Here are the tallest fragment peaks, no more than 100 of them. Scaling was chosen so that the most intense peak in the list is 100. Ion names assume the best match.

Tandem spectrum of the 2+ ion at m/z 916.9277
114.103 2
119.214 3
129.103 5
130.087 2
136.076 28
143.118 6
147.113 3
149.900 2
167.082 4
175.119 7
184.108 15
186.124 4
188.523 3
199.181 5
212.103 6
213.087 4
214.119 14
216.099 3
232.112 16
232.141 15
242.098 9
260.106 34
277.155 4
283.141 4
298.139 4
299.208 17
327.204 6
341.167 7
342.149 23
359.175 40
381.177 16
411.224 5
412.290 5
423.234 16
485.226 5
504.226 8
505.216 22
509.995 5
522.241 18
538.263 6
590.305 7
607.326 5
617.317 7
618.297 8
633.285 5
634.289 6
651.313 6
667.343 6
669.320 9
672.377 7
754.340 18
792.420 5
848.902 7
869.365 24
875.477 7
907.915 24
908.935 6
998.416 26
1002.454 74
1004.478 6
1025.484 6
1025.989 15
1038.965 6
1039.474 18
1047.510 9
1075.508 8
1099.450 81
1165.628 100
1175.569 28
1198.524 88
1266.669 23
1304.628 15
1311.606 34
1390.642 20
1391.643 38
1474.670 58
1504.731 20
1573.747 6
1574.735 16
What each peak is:
175.119  y1
423.234  y3
538.263  y4
754.340  y6
869.365  y7
998.416  y8
1099.450  y9
1198.524  y10
1311.606  y11
1474.670  y12
1573.747  y13
260.106  b2
359.175  b3
522.241  b4
242.098  b2-H2O
341.167  b3-H2O
342.149  b3-NH3
504.226  b4-H2O
505.216  b4-NH3
617.317  b5-H2O
618.297  b5-NH3
232.112  a2
907.915  prec-H2O^2+
277.155  int. YI
136.076  imm Y
Leading candidate: QMVYIVTEDTDDFTR
Estimated probability: 0.99
Formula: C79H121N19O29S | Error: +6.0 ppm | Matched intensity: 49% | Cleavages seen: 11 of 14 | Source protein: Phospholipid scramblase 4 (PLSCR4, Q9NRQ2) | Order not shown by the fragments: Q1-M2, T10-D11, F13-T14

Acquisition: The sample was sourced from Homo sapiens. MS/MS fragmentation: HCD.